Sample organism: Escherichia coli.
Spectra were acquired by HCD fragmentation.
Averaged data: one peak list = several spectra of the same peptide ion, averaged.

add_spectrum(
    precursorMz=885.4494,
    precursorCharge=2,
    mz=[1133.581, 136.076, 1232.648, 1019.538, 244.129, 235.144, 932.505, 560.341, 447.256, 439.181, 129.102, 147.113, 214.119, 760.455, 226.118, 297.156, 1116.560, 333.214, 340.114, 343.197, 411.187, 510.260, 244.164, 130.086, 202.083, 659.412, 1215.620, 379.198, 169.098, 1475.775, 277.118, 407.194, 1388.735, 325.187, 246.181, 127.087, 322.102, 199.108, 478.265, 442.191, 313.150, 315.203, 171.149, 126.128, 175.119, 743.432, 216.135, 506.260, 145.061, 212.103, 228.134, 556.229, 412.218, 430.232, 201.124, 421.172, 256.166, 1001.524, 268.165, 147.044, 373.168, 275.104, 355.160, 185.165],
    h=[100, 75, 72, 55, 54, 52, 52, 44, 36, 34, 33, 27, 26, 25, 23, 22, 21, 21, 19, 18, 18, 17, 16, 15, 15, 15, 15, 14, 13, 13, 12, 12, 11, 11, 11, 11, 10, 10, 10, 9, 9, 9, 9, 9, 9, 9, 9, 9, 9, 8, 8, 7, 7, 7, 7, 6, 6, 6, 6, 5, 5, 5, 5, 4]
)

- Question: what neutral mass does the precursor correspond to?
  First m/z − 1.00728, then × 2: 1768.884 Da.

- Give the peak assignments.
  - y1 +K, 147.113
- y2 +V, 246.181
- y3 +S, 333.214
- y4 +N, 447.256
- y5 +L, 560.341
- y6 +V, 659.412
- y7 +T, 760.455
- y9 +GD, 932.505
- y10 +S, 1019.538
- y11 +N, 1133.581
- y12 +V, 1232.648
- y14 +GV, 1388.735
- y15 +S, 1475.775
- b4, 439.181
- y1-H2O, 129.102
- y1-NH3, 130.086
- y3-H2O, 315.203
- y4-NH3, 430.232
- y7-NH3, 743.432
- y10-H2O, 1001.524
- y11-NH3, 1116.560
- y12-NH3, 1215.620
- b2-H2O, 277.118
- b4-H2O, 421.172
- a4, 411.187
- int. SG, 145.061
- int. TV, 201.124
- int. NS, 202.083
- int. VN, 214.119
- int. SGV-H2O, 226.118
- int. LN, 228.134
- int. SGV, 244.129
- int. GVV, 256.166
- int. Y(diox)SG-H2O, 322.102
- int. Y(diox)SG, 340.114
- int. SGVV, 343.197
- int. GDTV, 373.168
- Imm-Y, 136.076

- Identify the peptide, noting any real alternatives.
  VY(diox)SGVVNSGDTVLNSVK (0.99)

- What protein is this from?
  Elongation factor G (fusA, P0A6M8), residues 338 to 354.

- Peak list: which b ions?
  b4.

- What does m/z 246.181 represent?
  The peak at m/z 246.181 is y2: the last 2 residues (VK), charge 1+.

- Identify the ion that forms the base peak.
  The signal at m/z 1133.581 corresponds to y11, namely the last 11 residues (NSGDTVLNSVK), charge 1+.